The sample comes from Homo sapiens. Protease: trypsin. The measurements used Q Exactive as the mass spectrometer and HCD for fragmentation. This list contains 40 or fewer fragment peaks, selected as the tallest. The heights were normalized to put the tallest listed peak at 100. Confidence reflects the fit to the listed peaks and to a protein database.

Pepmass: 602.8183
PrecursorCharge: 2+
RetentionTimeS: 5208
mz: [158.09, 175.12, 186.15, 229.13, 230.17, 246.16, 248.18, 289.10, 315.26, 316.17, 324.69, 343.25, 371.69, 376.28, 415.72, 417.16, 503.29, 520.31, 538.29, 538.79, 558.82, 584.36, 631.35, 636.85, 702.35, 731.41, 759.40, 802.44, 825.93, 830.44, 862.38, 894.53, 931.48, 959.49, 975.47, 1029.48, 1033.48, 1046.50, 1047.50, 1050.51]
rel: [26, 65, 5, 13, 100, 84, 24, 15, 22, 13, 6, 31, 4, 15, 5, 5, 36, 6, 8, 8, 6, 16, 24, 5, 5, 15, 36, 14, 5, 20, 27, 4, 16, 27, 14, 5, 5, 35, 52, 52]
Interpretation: [TMT6plex]-LC[Carbamidomethyl]QQAEAR
Assignment confidence: almost certain, 99%
Formula: C46[13C]4H86N15[15N]O16S
Calculated monoisotopic mass: 1203.6233 Da
Mass error: -1.0 ppm
Intensity explained: 66%
Backbone bonds with an ion: 7 of 7
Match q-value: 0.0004
Protein match: SH3 domain-binding protein 5-like (SH3BP5L, Q7L8J4)
Protein's organism: Homo sapiens
Order not fixed by the main ion series: none
Labelled peaks:
y1-NH3 158.09
y1 175.12
y2-NH3 229.13
whole tag 230.17
y2 246.16
int(C[Carbamidomethyl]Q) 289.10
a1 315.26
b1 343.25
int(C[Carbamidomethyl]QQ) 417.16
b2 503.29
b3 631.35
y6 702.35
a4 731.41
b4 759.40
a5 802.44
b5 830.44
y7 862.38
a6 931.48
b6 959.49